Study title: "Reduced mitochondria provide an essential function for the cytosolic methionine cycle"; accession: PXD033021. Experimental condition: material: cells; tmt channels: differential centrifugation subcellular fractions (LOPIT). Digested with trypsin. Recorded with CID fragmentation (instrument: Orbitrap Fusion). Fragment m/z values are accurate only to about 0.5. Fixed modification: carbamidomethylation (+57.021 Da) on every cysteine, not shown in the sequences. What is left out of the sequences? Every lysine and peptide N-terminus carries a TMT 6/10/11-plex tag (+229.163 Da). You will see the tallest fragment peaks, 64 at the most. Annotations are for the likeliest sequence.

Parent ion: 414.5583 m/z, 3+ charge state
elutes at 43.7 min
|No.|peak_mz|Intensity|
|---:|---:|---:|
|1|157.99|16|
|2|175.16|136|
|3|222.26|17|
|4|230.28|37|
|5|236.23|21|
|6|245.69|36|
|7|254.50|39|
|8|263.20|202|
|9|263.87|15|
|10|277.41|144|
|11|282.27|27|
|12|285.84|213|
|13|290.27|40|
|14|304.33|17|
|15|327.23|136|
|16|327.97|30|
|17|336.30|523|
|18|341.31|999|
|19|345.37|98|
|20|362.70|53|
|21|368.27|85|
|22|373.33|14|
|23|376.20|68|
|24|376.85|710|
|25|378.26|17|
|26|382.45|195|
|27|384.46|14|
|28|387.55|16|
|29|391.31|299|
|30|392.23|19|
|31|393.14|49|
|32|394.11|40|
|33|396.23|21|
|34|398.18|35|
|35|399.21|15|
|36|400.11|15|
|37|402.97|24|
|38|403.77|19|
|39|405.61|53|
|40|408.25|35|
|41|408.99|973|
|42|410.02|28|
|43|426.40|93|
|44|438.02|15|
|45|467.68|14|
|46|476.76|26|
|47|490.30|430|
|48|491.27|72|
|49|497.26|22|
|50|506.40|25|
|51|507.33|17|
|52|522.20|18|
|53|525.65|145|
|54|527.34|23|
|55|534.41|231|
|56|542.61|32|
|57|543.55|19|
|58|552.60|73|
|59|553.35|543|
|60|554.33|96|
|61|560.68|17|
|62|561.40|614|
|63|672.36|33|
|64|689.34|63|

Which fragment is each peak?
175.16	y1
290.27	y2
391.31	y3
490.30	y4
245.69	y4^2
561.40	y5
689.34	y6
345.37	y6^2
553.35	b2
277.41	b2^2
341.31	b3^2
376.85	b4^2
426.40	b5^2
476.76	b6^2
534.41	b7^2
672.36	y6-NH3
392.23	y3 iso1
491.27	y4 iso1
554.33	b2 iso1

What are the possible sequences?
WHQAVTDR
Reliability: 0.99

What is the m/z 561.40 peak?
That peak, m/z 561.40, is y5: the last 5 residues (AVTDR), charge 1+.

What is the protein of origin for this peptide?
Translocase of outer mitochondrial membrane 40 (PAPYR_2518, A0ABQ8URW3), residues 144 to 151; it is shared, with other genes numbering 1.

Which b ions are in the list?
b2, b3, b4, b5, b6 and b7.

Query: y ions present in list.
y1, y2, y3, y4, y5 and y6.